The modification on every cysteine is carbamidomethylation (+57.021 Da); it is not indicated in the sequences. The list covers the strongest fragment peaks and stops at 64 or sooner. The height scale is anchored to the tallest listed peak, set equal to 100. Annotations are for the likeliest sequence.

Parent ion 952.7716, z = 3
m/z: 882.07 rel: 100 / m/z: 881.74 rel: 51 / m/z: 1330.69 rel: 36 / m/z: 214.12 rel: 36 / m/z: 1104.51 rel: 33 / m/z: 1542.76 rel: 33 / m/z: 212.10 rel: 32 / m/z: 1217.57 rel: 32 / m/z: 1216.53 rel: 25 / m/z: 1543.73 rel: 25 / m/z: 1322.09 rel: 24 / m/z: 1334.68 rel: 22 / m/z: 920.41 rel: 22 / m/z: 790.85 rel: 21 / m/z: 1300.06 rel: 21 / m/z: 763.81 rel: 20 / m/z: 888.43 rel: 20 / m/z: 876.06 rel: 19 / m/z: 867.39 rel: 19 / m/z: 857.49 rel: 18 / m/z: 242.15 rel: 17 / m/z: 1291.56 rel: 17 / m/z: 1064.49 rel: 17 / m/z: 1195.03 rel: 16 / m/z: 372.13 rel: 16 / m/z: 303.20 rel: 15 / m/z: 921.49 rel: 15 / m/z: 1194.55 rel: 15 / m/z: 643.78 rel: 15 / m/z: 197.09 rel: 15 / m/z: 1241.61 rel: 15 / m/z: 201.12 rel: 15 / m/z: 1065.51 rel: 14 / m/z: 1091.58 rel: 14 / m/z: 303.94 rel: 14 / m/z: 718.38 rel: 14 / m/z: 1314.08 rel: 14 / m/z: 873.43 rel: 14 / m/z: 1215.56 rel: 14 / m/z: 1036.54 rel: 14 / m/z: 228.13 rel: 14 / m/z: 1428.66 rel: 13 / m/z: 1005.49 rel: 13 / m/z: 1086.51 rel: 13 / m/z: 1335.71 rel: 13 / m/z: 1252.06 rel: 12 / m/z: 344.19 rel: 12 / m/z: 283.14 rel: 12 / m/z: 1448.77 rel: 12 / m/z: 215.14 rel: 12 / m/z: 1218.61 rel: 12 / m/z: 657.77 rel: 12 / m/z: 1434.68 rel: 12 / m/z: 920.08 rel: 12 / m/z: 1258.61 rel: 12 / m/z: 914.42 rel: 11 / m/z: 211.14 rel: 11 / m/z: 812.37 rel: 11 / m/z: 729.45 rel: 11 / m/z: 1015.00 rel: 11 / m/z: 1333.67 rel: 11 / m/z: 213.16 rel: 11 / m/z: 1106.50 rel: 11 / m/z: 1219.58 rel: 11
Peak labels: 888.43: y6, 1104.51: y8 +SE, 790.85: y12²⁺, 1216.53: y20²⁺, 1322.09: y22²⁺ +PN, 214.12: b2 +VN, 197.09: b2-NH3, 372.13: int(PNC)
Shortlist: {"VNPNCGSTTFVVPDLISEQQYFFR and a calcium ion in place of two protons (+37.947 Da), position not fixed by the fragments": "40%", "another sequence or form": "60%"}

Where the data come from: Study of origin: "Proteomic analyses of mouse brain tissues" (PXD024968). The biological source of the sample is Mus musculus. Enzyme: trypsin. Instrument: Q Exactive HF (fragmentation by HCD).